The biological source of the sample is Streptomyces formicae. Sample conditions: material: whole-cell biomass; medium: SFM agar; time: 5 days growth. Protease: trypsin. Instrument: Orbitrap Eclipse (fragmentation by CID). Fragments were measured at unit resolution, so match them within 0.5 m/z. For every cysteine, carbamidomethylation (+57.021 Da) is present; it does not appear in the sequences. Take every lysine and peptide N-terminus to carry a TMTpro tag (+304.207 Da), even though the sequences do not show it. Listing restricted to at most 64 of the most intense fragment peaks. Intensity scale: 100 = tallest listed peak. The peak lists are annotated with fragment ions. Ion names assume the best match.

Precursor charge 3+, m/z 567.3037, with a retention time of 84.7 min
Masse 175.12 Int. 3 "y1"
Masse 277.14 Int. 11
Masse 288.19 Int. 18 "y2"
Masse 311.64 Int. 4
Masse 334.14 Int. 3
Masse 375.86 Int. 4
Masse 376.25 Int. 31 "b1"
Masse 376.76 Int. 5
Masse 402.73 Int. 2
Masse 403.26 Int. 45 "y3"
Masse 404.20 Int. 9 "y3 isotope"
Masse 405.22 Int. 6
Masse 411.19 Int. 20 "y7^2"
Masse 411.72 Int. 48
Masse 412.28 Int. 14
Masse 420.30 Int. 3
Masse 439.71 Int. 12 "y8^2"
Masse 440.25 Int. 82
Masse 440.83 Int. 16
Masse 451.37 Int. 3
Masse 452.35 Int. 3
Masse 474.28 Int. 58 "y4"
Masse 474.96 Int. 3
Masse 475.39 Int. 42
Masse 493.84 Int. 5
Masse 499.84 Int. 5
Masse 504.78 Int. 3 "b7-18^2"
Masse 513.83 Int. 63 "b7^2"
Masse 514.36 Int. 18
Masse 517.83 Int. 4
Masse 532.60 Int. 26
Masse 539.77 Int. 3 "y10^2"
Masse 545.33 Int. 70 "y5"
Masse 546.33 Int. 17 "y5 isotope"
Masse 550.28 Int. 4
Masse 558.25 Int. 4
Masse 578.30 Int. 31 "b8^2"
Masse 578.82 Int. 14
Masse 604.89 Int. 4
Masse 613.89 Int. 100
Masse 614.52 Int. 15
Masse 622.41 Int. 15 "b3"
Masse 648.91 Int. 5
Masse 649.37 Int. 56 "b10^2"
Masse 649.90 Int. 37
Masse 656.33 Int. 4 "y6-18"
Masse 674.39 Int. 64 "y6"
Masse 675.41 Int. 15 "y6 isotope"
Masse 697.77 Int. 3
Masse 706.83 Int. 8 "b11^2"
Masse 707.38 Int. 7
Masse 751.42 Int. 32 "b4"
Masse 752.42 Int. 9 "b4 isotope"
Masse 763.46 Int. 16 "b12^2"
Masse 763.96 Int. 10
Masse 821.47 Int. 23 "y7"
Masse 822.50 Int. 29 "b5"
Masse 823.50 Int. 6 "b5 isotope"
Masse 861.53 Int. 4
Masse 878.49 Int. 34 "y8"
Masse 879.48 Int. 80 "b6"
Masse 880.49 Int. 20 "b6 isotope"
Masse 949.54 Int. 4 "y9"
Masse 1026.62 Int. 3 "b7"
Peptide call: AVFEAGFEAADLR - confident
Mods: only the fixed ones | Chemical formula: C71[13C]7H119N17[15N]2O23 | Error: -0.5 ppm | Intensity explained: 61% | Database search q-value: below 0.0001 | From protein: DUF5107 domain-containing protein (KY5_6833, A0A291QJF6) | Location: 614-626 | Taxon: Streptomyces formicae